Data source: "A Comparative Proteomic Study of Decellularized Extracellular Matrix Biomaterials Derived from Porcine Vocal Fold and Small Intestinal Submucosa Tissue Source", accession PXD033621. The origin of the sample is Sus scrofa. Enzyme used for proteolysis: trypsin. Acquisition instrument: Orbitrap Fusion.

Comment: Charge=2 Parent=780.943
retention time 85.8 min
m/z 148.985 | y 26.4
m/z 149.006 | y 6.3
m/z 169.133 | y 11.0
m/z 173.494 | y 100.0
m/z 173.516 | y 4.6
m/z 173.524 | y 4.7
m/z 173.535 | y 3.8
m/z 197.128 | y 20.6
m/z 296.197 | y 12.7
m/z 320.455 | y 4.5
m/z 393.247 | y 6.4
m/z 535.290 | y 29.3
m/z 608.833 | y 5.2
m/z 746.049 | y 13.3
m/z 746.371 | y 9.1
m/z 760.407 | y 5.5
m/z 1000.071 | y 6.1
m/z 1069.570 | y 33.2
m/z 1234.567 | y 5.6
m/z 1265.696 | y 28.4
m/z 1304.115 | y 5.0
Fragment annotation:
1069.57 y10+
535.29 y10++
1265.70 y12+
197.13 b2+
296.20 b3+
169.13 a2+
393.25 b4+
Top hit: VPVPVPWVTPSSAPK
Probability: 0.90
Mods: none; Elemental formula: C75H117N17O19; Monoisotopic mass: 1559.8712 Da; Cleavages seen: 4 of 14; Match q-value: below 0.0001; Order not shown by the fragments: V1-P2, P6-K15